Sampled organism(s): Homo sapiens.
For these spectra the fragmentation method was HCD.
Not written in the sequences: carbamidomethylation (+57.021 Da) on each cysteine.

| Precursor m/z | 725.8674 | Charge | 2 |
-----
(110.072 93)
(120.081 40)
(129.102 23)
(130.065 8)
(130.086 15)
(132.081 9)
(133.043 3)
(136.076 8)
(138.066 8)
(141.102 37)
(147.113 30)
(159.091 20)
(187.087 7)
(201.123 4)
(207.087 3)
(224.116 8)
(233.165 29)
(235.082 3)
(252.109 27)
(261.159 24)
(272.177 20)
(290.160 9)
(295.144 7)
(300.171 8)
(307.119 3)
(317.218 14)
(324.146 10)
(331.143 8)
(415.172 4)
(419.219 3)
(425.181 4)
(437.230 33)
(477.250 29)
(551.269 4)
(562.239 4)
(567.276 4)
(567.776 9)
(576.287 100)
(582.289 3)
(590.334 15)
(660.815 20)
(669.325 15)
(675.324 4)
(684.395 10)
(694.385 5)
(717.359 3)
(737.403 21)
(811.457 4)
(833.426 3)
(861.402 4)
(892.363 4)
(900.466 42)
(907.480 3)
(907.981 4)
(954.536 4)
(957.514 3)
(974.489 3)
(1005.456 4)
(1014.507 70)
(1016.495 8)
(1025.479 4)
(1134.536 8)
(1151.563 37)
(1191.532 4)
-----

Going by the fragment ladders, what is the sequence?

Since the precursor at m/z 725.8674 has charge 2+, its neutral mass is 1449.720 Da.

y series (read from the C-terminus; start 19.018, water plus a proton):
y1 147.113: +128.095 = K
y3 317.218: +170.105 = a mass that would fit A + V, or G + L/I
y4 477.250: +160.032 = C(+57.02)
y5 590.334: +113.084 = L/I
y6 737.403: +147.069 = F
y7 900.466: +163.063 = Y
y8 1014.507: +114.041 = N
y9 1151.563: +137.056 = H
The gap from the last y ion to the whole peptide (MH+) is 299.16, which corresponds to a mass that would fit L/I + W

b ions, from the N-terminus, starting at a proton (1.007):
b2 300.171: +299.164 = a mass that would fit L/I + W
b3 437.230: +137.059 = H
b4 551.269: +114.039 = N
b6 861.402: +310.133 = a mass that would fit F + Y
b7 974.489: +113.087 = L/I
b9 1191.532: +217.043 = a mass that would fit C(+57.02) + G
MH+ minus water minus the last b ion: 241.18 = a mass that would fit K + L/I

From b 1191.532, y 317.218 and the neutral mass: 57.02 = G
From b 1191.532, y 147.113 and the neutral mass: 113.09 = L/I

From these steps alone: <gap 299.164>HNYFLCGLK. Each L may be isoleucine.

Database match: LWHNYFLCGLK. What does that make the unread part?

LW weighs 299.163, for the gap of 299.164.
Total: 1449.723 Da calculated, 1449.720 Da from the precursor.

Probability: 0.99
Peak identities:
110.072: imm(H)
120.081: imm(F)
129.102: y1-18
130.086: y1-17
133.043: imm(C(cam))
136.076: imm(Y)
147.113: y1
159.091: imm(W)
224.116: internal HN-28
233.165: internal FL-28
252.109: internal HN
261.159: internal FL
272.177: a2
300.171: b2
317.218: y3
324.146: internal WH
331.143: internal LCG
415.172: internal HNY
419.219: b3-18
425.181: internal NYF
437.230: b3
477.250: y4
551.269: b4
562.239: internal HNYF
567.776: y9-17^2
576.287: y9^2
590.334: y5
660.815: y10-17^2
669.325: y10^2
717.359: p-17^2
737.403: y6
861.402: b6
900.466: y7
974.489: b7
1014.507: y8
1151.563: y9
1191.532: b9